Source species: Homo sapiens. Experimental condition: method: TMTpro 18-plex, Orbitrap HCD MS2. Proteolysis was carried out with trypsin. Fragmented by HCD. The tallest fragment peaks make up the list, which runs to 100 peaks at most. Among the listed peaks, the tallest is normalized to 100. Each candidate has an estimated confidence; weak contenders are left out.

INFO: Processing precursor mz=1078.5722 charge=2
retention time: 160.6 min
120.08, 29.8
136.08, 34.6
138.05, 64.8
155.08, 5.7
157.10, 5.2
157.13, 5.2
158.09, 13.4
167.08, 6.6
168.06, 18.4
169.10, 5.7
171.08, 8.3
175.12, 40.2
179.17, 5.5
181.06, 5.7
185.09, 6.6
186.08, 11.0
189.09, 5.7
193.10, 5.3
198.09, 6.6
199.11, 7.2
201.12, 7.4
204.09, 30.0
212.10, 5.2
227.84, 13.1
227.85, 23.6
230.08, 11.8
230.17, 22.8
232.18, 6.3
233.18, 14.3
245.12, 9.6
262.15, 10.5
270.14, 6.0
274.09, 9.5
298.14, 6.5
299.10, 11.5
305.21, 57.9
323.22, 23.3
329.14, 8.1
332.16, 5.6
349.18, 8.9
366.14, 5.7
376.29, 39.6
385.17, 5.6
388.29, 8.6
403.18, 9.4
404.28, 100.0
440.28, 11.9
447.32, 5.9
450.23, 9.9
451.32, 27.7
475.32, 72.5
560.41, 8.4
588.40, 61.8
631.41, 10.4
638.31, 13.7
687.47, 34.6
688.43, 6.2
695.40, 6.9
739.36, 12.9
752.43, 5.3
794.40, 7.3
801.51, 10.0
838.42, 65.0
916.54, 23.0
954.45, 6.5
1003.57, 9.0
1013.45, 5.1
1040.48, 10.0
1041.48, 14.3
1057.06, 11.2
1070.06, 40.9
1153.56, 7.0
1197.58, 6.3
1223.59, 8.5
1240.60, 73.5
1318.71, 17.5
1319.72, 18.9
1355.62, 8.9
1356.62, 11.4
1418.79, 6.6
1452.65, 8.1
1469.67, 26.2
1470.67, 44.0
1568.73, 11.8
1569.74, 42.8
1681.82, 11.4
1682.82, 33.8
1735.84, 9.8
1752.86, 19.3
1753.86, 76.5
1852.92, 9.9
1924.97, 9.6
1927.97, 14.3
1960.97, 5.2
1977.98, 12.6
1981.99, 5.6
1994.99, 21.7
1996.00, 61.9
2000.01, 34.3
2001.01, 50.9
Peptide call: (+304.21)-VALVNDSLSDVTSTTSSR (confident, 99%)
Formula: C83[13C]7H155N23[15N]2O35
Monoisotopic mass: 2155.1293 Da
Backbone bonds with an ion: 15 of 17
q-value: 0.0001
Source protein: Zinc finger CCCH-type antiviral protein 1 (ZC3HAV1, Q7Z2W4)
Location: 486-503
Organism: Homo sapiens
Stretches of unproven order: S9-D10, S13-T14
Matched peaks: 175.12 is y1, 262.15 is y2, 349.18 is y3, 450.23 is y4, 638.31 is y6, 739.36 is y7, 838.42 is y8, 1040.48 is y10, 1153.56 is y11, 1240.60 is y12, 1355.62 is y13, 1469.67 is y14, 1568.73 is y15, 1681.82 is y16, 1752.86 is y17, 404.28 is b1, 475.32 is b2, 588.40 is b3, 687.47 is b4, 801.51 is b5, 916.54 is b6, 1003.57 is b7, 1318.71 is b10, 158.09 is y1-17, 245.12 is y2-17, 332.16 is y3-17, 1452.65 is y14-17, 1735.84 is y17-17, 376.29 is a1, 447.32 is a2, 560.41 is a3, 1070.06 is parent-17(2+), 171.08 is int. TS-18, 189.09 is int. TS, 201.12 is int. SL, 230.08 is int. ND, 329.14 is int. VND, 403.18 is int. DSLS, 305.21 is whole tag, 1319.72 is b10 13C, 1356.62 is y13 13C, 1470.67 is y14 13C